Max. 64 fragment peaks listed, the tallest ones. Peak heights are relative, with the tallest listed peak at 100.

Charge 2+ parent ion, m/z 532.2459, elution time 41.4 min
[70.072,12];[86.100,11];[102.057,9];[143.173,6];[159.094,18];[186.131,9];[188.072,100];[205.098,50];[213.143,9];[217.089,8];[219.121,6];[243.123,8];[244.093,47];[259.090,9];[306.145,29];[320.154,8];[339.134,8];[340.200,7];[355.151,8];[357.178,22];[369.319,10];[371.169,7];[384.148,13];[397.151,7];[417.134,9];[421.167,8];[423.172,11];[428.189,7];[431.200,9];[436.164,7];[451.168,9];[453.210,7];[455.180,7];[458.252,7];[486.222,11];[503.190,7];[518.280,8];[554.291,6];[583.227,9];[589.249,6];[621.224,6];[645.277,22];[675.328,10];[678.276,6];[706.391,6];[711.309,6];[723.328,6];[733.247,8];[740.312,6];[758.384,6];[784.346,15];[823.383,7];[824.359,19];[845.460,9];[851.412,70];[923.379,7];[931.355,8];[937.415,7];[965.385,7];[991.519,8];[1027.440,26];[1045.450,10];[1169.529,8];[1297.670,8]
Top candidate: NELENGTTW, good
Chemical formula: C45H66N12O18; Calculated mass: 1062.4618 Da; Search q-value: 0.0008; Protein match: U2 small nuclear ribonucleoprotein auxiliary factor 35 kDa subunit-related protein 2 (ZRSR2, Q15696); Residues: 145-153
Peak identities: 159.094 is imm W; 205.098 is y1; 244.093 is b2; 306.145 is y2; 357.178 is b3; 486.222 is b4

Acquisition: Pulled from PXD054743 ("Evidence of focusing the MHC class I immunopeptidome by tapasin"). Source species: Homo sapiens. Sample details: strain: LCL 721.220; material: B-lymphoblast cell line; genotype: HLA-B*44:05 with tapasin; extract: MHC class I immunoaffinity purified peptides, acid eluted; fraction: 4. These are peptides measured without any protease digest. These spectra were measured on TripleTOF 5600.